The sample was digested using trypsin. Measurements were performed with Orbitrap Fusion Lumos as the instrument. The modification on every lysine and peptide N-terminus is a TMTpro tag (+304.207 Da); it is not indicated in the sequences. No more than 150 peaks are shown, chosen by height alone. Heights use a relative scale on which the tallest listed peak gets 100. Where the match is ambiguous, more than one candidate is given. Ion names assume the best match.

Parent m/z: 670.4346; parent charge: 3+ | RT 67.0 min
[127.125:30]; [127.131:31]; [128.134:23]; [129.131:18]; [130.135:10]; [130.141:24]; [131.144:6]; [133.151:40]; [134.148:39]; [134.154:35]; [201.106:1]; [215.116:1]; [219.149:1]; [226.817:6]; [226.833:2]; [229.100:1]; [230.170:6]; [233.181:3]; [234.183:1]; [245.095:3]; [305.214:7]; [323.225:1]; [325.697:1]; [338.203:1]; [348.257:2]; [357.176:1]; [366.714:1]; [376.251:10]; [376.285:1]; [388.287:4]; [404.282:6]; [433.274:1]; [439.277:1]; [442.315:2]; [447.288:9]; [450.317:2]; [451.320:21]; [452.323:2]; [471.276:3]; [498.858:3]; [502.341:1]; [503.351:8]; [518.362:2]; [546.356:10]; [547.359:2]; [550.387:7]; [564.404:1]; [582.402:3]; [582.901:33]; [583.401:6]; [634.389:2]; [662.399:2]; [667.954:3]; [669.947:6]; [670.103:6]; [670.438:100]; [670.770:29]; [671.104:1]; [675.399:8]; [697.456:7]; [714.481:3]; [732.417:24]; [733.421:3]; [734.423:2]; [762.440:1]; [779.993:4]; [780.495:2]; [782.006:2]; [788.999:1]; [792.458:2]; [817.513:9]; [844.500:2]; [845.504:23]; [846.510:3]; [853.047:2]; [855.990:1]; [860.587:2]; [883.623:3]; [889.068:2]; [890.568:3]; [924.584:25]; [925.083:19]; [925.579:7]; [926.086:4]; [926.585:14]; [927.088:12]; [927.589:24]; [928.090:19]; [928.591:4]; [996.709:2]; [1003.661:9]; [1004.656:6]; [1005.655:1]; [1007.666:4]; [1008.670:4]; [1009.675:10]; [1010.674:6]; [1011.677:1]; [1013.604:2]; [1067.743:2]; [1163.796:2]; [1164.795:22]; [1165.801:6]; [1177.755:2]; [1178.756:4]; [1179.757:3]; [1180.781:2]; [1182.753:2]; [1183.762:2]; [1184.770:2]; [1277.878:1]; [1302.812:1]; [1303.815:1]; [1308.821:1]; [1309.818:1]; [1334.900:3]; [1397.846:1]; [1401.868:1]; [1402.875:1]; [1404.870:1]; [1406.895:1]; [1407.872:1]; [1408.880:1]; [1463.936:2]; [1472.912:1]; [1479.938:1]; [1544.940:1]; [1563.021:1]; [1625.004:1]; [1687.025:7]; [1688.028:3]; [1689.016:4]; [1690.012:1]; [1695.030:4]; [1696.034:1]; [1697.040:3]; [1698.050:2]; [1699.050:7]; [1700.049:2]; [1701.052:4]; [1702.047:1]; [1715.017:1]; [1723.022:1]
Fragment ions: 670.44 = parent+++, 133.15 = tag reporter, 134.15 = tag reporter, 134.15 = tag reporter, 582.90 = y5++, 127.13 = tag reporter, 127.13 = tag reporter, 670.77 = parent+++ M+1, 130.14 = tag reporter, 732.42 = b5+, 845.50 = b6+, 128.13 = tag reporter, 1164.80 = y5+, 451.32 = y1+, 129.13 = tag reporter, 376.25 = b1+, 130.14 = tag reporter, 546.36 = b3+, 447.29 = b2+, 817.51 = a6+, 675.40 = b4+, 305.21 = cleaved tag, 583.40 = y5++ M+1, 131.14 = tag reporter, 1165.80 = y5+ M+1, 779.99 = b10++, 714.48 = PALK internal, 846.51 = b6+ M+1, 883.62 = y2+, 667.95 = y7++, 733.42 = b5+ M+1, 1334.90 = y7+, 498.86 = y3++, 996.71 = y3+, 452.32 = y1+ M+1, 780.50 = b10++ M+1, 547.36 = b3+ M+1, 782.01 = y9++, 348.26 = a1+, 1463.94 = y8+, 734.42 = b5+ M+2, 1067.74 = y4+, 442.32 = y2++, 518.36 = a3+, 671.10 = parent+++ M+2, 357.18 = AVEG internal, 1563.02 = y9+, 1277.88 = y6+
Peptide: AAVEGIPALKK
Assignment confidence: confident, 99%
Lower-ranked matches: none close
Modifications: only the fixed ones
Calculated mass: 2008.2866 Da
Intensity explained: 64%
Cleavages seen: 10 of 10